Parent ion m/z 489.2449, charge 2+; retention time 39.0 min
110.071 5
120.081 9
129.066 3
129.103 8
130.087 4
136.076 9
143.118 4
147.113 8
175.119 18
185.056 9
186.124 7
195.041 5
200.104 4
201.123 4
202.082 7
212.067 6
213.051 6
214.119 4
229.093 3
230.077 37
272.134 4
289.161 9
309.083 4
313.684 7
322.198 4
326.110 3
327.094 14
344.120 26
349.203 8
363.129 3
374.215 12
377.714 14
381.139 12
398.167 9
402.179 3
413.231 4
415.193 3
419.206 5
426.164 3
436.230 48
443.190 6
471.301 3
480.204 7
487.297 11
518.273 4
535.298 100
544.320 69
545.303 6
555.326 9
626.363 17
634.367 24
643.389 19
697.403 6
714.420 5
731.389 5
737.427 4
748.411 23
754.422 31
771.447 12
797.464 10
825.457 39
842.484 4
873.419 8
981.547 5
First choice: DNNVVFNR
Probability: 99%
Chemical formula: C41H64N14O14 | Theoretical neutral mass: 976.4726 Da | Mass error: +2.7 ppm | Intensity explained: 48% | Bond coverage: 6 of 7 | Source protein: Mitochondrial import inner membrane translocase subunit TIM44 (Timm44, O35094) | Residues the ladder does not order: D1-N2
Annotated peaks:
mz,ion
535.298,y4+
436.230,y3+
230.077,b2+
344.120,b3+
634.367,y5+
748.411,y6+
175.119,y1+
327.094,b3-NH3+
289.161,y2+
120.081,immonium F
186.124,internal-NV-CO
202.082,a2+
443.190,b4+
212.067,b2-H2O+
213.051,b2-NH3+
731.389,y6-NH3+
419.206,y3-NH3+
272.134,y2-NH3+
214.119,internal-NV
518.273,y4-NH3+
415.193,a4+
426.164,b4-NH3+
229.093,internal-NN
326.110,b3-H2O+
Probably co-isolated: TRPTVAAGAVGLAQR/3 at m/z 489.95, with y3+ 374.215, y4+ 487.297, y5+ 544.320, b5+ 555.326, b6+ 626.363, y6+ 643.389, b7+ 697.403, b8+ 754.422, y8+ 771.447, b9+ 825.457, y9+ 842.484, b11+ 981.547

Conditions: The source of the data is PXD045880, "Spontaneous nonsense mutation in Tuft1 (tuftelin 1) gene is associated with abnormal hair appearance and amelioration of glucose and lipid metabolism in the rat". Source species: Rattus norvegicus. Proteolysis: trypsin. Spectra were recorded on Orbitrap Exploris 480 using HCD fragmentation.